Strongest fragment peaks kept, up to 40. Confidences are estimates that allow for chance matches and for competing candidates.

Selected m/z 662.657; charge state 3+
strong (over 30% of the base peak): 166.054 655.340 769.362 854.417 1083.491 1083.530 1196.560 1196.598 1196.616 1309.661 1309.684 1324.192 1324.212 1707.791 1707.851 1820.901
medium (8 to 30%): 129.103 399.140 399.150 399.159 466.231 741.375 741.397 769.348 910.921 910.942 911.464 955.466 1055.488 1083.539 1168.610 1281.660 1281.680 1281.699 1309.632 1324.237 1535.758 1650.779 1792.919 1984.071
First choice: FREAQHWQLLPEDGIM(ox) [high, 99%]
Formula: C89H132N24O26S
Bonds covered: 9 of 15
From protein: Semaphorin-7A (SEMA7A, O75326)
Species: Homo sapiens
Precursor neutral mass: 1984.949 Da
Ion assignments: 166.054 -> y1; 399.150 -> internal-PEDG; 655.340 -> b10^2; 741.375 -> a6; 769.362 -> b6; 854.417 -> b14^2; 910.942 -> b15^2; 955.466 -> b7; 1083.530 -> b8; 1168.610 -> a9; 1196.598 -> b9; 1281.680 -> a10; 1309.684 -> b10; 1535.758 -> b12; 1650.779 -> b13; 1707.851 -> b14; 1792.919 -> a15; 1820.901 -> b15

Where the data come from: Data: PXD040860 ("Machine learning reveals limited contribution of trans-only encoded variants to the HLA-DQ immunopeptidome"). The sample under study is from Homo sapiens. Sample conditions: run type: fraction series; strain: IHW09084; material: HLA-homozygous B lymphoblastoid cells; medium: RPMI with 15% fetal bovine serum and sodium pyruvate; extract: HLA-DQ-bound peptides (SPVL3 antibody affinity eluate); fraction: RP-HPLC fraction 24. Peptides analyzed as is, no protease digest. Mass spectrometer: TripleTOF 5600.